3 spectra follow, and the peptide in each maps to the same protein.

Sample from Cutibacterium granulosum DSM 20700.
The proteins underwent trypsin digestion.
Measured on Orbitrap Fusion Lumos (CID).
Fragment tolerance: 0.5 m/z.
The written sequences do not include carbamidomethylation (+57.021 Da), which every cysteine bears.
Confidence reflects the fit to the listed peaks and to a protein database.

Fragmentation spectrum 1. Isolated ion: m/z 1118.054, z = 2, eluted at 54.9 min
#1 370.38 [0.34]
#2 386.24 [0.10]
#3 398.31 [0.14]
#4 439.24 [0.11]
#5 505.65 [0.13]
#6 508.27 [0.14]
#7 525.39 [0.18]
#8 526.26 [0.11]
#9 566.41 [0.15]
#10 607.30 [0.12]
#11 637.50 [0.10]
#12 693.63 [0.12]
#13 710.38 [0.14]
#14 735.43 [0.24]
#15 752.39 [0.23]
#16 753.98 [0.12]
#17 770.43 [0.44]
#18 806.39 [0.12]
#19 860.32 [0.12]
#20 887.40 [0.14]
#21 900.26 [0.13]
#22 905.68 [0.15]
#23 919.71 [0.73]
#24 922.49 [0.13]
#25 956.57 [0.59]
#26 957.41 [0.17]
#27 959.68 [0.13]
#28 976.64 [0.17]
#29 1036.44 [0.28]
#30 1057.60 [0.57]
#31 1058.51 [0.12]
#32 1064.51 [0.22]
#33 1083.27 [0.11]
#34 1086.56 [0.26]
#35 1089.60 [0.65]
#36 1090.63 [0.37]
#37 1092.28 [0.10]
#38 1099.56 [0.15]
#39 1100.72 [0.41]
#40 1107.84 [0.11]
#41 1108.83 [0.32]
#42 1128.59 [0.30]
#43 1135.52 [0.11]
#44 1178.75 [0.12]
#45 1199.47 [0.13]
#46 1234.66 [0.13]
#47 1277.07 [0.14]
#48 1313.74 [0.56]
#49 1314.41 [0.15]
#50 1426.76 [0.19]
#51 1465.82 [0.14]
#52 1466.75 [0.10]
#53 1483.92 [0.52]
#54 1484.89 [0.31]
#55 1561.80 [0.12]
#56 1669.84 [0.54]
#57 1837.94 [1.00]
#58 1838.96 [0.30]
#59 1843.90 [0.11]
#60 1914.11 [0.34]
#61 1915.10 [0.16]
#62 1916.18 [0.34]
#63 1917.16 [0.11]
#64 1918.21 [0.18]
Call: VANLPAGEGLNAATGEYVDM(+15.99)VK, 0.99
Fragment assignments: 508.27 y(4); 607.30 y(5); 770.43 y(6); 956.57 y(8); 1057.60 y(9); 1128.59 y(10); 1199.47 y(11); 1313.74 y(12); 1426.76 y(13); 1483.92 y(14); 1669.84 y(16); 1837.94 y(18); 919.71 y(18)²⁺; 398.31 b(4); 566.41 b(6); 752.39 b(8); 922.49 b(10); 1036.44 b(11); 1107.84 b(12); 1178.75 b(13); 1465.82 b(16); 735.43 b(8)-NH3; 905.68 b(10)-NH3; 1089.60 b(12)-H2O; 370.38 a(4); 1108.83 p-H2O²⁺; 957.41 y(8) isotope; 1058.51 y(9) isotope; 1090.63 b(12)-H2O isotope; 1466.75 b(16) isotope; 1484.89 y(14) isotope; 1838.96 y(18) isotope

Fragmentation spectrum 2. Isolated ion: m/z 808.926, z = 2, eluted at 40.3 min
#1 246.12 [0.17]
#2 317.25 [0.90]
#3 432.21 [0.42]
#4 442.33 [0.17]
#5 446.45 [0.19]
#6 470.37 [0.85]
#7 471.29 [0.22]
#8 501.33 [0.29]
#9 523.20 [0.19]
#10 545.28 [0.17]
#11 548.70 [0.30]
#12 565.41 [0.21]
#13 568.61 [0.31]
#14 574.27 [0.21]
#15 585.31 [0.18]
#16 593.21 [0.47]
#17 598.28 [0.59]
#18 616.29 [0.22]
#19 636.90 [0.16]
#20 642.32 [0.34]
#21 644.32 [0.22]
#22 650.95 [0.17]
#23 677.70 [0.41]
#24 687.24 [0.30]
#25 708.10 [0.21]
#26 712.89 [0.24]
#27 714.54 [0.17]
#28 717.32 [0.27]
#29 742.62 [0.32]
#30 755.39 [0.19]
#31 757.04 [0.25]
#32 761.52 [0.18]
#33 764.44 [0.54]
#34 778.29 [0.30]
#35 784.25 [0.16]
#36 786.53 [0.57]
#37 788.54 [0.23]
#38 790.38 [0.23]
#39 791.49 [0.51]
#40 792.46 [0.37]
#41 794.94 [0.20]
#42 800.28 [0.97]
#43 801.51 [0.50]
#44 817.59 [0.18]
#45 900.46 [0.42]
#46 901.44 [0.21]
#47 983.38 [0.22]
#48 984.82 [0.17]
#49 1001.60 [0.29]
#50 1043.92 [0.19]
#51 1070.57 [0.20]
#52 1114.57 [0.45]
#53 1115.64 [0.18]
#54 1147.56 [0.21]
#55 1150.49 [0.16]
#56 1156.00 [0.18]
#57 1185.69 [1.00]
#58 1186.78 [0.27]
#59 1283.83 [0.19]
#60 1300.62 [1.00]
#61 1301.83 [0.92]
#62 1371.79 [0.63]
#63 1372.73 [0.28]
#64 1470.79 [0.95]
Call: RALEQGMNTLADAVK, 0.99
Fragment assignments: 246.12 y(2); 317.25 y(3); 432.21 y(4); 616.29 y(6); 717.32 y(7); 1147.56 y(11); 574.27 y(11)²⁺; 470.37 b(4); 598.28 b(5); 786.53 b(7); 900.46 b(8); 1001.60 b(9); 1114.57 b(10); 1185.69 b(11); 1300.62 b(12); 650.95 b(12)²⁺; 1371.79 b(13); 1470.79 b(14); 983.38 b(9)-H2O; 442.33 a(4); 501.33 b(9)²⁺ or y(10)-H2O²⁺; 800.28 p-H2O²⁺; 471.29 b(4) isotope; 901.44 b(8) isotope; 1115.64 b(10) isotope; 1186.78 b(11) isotope; 1372.73 b(13) isotope

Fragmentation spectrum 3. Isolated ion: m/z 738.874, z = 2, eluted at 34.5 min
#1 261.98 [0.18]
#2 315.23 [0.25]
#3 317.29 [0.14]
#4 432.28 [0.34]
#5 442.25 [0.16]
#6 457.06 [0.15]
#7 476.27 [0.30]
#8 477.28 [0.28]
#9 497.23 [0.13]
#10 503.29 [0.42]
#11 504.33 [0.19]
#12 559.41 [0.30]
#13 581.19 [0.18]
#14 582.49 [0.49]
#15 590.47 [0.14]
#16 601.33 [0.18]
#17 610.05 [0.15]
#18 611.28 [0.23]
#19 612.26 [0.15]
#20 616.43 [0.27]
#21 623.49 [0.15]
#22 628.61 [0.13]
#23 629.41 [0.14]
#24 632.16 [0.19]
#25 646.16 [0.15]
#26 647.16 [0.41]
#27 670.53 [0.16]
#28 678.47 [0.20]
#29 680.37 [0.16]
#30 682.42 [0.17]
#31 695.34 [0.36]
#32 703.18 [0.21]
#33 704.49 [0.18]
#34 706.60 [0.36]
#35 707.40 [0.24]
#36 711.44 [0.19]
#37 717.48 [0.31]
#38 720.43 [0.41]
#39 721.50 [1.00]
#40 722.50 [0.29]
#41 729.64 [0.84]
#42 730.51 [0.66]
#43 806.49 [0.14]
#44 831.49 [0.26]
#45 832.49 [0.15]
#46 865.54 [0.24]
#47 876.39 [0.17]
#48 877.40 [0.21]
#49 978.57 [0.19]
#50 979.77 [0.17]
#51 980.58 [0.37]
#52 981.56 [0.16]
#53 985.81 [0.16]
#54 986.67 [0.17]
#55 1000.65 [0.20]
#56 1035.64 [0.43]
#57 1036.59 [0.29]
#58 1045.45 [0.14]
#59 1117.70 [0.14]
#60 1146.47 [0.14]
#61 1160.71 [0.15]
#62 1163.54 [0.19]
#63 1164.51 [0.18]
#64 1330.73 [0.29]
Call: ALEQGM(+15.99)NTLADAVK, 0.99
Fragment assignments: 317.29 y(3); 432.28 y(4); 503.29 y(5); 616.43 y(6); 717.48 y(7); 831.49 y(8); 978.57 y(9); 1035.64 y(10); 1163.54 y(11); 582.49 y(11)²⁺; 647.16 y(12)²⁺; 442.25 b(4); 1045.45 b(10); 1160.71 b(11); 1330.73 b(13); 629.41 b(6)-NH3; 729.64 p-H2O²⁺; 504.33 y(5) isotope; 832.49 y(8) isotope; 1036.59 y(10) isotope

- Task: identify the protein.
  Chaperonin GroEL (groEL, U1F8I4).

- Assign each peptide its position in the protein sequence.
  RALEQGMNTLADAVK (13-27), ALEQGMNTLADAVK (14-27), VANLPAGEGLNAATGEYVDMVK (466-487).

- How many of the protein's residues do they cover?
  That is 37 of 544 residues, so 7%.